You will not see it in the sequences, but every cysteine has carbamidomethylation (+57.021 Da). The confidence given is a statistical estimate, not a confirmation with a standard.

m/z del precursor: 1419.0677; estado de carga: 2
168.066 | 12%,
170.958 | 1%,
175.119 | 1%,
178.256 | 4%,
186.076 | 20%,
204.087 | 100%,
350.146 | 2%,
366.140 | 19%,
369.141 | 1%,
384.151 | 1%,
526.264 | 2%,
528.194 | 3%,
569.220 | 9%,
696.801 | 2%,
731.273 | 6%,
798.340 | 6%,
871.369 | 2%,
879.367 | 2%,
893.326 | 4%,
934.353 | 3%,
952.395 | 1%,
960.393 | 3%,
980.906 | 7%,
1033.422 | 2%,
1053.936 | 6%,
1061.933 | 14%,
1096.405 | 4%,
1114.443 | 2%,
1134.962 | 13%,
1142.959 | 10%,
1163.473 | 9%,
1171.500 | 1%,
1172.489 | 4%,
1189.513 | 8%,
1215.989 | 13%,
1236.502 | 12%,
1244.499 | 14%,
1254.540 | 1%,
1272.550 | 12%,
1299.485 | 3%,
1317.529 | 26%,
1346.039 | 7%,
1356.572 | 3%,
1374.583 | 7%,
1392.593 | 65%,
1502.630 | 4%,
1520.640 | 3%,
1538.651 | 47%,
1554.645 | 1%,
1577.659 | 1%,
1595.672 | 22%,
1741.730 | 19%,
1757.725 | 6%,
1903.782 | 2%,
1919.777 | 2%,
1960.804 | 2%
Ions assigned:
mz,ion
175.12,y1
526.26,y4
369.14,b3-H2O
168.07,HexNAc-2H2O oxonium
186.08,HexNAc-H2O oxonium
204.09,HexNAc oxonium
366.14,HexHexNAc oxonium
528.19,Hex2HexNAc oxonium
696.80,Y1^2
798.34,Y2^2
871.37,Y2+Fuc^2
879.37,Y3^2
960.39,Y4^2
1189.51,Y0
1392.59,Y1
1538.65,Y1+Fuc
1595.67,Y2
1741.73,Y2+Fuc
1757.73,Y3
1919.78,Y4
Peptide call: EEQYN[Glycan:HexNAc5Hex3Fuc1]STYR, strong
Modifications: an N-glycan of composition HexNAc5Hex3Fuc1 on N5; Molecular formula: C114H177N19O64; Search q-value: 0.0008; Observed mass: 2836.121 Da; Order not shown by the fragments: E1-N5, S6-Y8

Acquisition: The sample analysed here came from Homo sapiens. Proteins were cut into peptides with trypsin. Spectra from Orbitrap Fusion Lumos, fragmentation method HCD.